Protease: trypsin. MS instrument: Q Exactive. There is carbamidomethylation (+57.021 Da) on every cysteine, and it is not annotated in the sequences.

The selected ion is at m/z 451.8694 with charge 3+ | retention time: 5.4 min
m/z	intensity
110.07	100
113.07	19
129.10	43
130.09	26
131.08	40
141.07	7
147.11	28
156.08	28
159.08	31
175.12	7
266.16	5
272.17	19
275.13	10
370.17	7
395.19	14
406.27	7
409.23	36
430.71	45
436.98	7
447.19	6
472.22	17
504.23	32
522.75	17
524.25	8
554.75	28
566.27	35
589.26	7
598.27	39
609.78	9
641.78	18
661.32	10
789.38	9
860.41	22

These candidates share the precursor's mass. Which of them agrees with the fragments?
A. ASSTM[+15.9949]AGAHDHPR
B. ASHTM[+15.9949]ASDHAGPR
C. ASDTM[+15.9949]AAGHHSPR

Answer: A
Matched b and y ions by option: 14 for A, 6 for B and 5 for C.

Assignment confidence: 99%
Ions assigned:
ion	m/z
imm H	110.07
a2	131.08
b2-18	141.07
b2	159.08
y1	175.12
y2	272.17
y10^3+	370.17
y7^2+	395.19
y3	409.23
y8^2+	430.71
y9^2+	504.23
y10-64^2+	522.75
y4	524.25
y10^2+	554.75
y11-64^2+	566.27
y11-18^2+	589.26
y11^2+	598.27
y12-64^2+	609.78
y12^2+	641.78
y5	661.32
y7	789.38
y8	860.41